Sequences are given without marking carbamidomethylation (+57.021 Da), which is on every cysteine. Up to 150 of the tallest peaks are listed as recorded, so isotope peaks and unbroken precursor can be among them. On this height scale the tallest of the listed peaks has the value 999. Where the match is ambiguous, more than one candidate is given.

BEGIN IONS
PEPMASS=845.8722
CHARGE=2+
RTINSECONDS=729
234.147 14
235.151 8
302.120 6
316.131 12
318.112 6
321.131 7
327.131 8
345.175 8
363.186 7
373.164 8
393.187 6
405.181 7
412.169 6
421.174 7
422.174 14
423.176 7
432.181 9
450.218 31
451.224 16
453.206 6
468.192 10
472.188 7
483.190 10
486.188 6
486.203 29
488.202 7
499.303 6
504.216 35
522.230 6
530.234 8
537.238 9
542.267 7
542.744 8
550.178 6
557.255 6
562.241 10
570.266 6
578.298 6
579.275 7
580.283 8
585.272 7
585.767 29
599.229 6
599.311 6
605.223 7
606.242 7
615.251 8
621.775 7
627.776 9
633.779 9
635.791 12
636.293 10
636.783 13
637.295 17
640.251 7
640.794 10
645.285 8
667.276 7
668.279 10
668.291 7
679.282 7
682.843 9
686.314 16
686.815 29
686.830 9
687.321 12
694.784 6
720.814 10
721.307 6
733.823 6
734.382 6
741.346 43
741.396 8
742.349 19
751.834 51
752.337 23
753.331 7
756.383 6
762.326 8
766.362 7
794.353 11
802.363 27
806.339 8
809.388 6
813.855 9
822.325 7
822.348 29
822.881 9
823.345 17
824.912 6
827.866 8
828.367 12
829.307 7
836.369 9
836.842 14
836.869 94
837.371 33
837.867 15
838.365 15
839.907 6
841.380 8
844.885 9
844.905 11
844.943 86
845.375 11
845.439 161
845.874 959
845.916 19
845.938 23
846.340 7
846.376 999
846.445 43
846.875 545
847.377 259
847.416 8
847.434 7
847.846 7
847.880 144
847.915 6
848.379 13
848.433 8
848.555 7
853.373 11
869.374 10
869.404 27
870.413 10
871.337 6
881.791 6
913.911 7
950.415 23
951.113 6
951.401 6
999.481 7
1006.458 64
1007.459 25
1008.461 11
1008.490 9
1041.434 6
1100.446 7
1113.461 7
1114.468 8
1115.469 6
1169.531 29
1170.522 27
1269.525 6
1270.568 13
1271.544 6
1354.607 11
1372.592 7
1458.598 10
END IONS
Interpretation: STMTTYHQYQSESK, secure, 99%
Modified residues: none
Molecular formula: C71H107N19O27S
Theoretical neutral mass: 1689.7305 Da
Matched intensity: 36%
Backbone bonds with an ion: 12 of 13
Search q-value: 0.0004
Observed mass: 1689.730 Da
Ions assigned:
y2: 234.147
y3: 363.186
y4: 450.218
y6: 741.346
y7: 869.404
y8: 1006.458
y9: 1169.531
y9++: 585.272
y10: 1270.568
y10++: 635.791
y11++: 686.314
y12++: 751.834
y13++: 802.363
b4: 421.174
b5: 522.230
b7: 822.348
b8: 950.415
b9: 1113.461
y3-H2O: 345.175
y11-NH3: 1354.607
b3-H2O: 302.120
b5-H2O: 504.216
b6-H2O: 667.276
a7: 794.353
precursor-H2O++: 836.869
precursor++: 845.874
int TYHQ: 530.234
y4 isotope: 451.224
y10++ isotope: 636.293
y6 isotope: 742.349
y12++ isotope: 752.337
b7 isotope: 823.345
precursor-H2O++ isotope: 837.371
precursor-H2O++ 2nd isotope: 837.867
precursor-H2O++ 3rd isotope: 838.365
y7 isotope: 870.413
y8 isotope: 1007.459
y8 2nd isotope: 1008.461
b9 isotope: 1114.468
b9 2nd isotope: 1115.469

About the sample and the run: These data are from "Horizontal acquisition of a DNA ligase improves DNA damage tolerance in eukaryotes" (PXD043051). The sample was prepared from Adineta vaga. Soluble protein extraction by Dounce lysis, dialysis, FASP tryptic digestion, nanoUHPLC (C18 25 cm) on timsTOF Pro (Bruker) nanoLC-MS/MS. Digested with trypsin. Instrument | timsTOF Pro.